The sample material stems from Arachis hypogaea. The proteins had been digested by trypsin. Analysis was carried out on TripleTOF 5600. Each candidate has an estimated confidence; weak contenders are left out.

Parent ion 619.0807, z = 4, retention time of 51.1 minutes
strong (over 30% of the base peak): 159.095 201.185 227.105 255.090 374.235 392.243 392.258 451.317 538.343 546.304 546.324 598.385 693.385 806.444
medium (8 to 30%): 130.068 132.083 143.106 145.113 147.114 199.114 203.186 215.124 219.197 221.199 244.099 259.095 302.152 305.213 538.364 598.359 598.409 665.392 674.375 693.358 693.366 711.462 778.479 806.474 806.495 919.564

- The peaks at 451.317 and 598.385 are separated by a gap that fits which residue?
  Gap: 147.068 | Match: phenylalanine (F) | Residue mass: 147.068

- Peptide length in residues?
  16 residues long.

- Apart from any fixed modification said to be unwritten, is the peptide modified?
  Yes, it is modified: an iTRAQ 8-plex tag on the N-terminus and an iTRAQ 8-plex tag on K16.

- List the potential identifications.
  {"[iTRAQ8plex]-SPGFLINETSPEWLFK[iTRAQ8plex]": "firm, 99%"}

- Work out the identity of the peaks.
  305.213: intact tag | 392.243: b1 | 451.317: y1 | 546.324: b3 | 598.385: y2 | 665.392: a4 | 693.385: b4 | 711.462: y3 | 778.479: a5 | 806.474: b5 | 919.564: b6